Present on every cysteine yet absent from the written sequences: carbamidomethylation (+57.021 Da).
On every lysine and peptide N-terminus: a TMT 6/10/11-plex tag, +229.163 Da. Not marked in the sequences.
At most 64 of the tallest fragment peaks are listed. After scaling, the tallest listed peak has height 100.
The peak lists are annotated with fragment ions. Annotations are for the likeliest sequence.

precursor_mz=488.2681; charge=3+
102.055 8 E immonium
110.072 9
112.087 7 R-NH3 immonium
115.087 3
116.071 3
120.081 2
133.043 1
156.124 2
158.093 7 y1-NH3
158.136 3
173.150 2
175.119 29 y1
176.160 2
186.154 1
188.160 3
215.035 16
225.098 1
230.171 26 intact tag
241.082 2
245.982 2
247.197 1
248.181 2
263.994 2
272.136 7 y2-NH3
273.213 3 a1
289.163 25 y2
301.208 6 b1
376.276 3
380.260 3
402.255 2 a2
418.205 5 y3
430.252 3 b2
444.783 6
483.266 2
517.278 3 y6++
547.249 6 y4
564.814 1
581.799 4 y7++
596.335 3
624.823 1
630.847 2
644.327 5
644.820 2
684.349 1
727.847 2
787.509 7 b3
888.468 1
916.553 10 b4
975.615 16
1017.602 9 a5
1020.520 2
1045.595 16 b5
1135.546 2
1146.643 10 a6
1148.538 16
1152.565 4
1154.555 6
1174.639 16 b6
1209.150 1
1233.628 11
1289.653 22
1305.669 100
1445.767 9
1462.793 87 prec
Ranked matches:
#1 AEKEEENR (99%)
PTMs: only the fixed ones
Elemental formula: C55[13C]8H105N15[15N]2O22
Calculated mass: 1461.7829 Da
Precursor mass error: -0.3 ppm
Share of listed intensity explained: 51%
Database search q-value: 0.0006
From protein: Drebrin-like protein (DBNL, Q9UJU6)
Measured neutral mass: 1461.782 Da
Order not fixed by the main ion series: none

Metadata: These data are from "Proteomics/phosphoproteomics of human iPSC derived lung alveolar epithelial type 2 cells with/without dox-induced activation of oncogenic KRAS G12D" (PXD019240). The sample comes from Homo sapiens. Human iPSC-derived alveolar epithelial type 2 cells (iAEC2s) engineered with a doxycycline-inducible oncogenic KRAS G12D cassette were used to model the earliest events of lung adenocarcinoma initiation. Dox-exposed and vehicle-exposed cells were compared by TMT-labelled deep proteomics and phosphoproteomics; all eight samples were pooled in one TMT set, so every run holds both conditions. Sample conditions: strain: iPSC line with NKX2-1 GFP and SFTPC tdTomato reporters; material: iPSC-derived alveolar epithelial type 2 cells; genotype: doxycycline-inducible KRAS G12D in AAVS1; extract: whole proteome; tmt mix: doxycycline vs vehicle. The peptides come from proteins digested with trypsin. Recorded on Q Exactive HF-X. Fragment m/z values are singly charged equivalents where a charge could be assigned, and as recorded otherwise.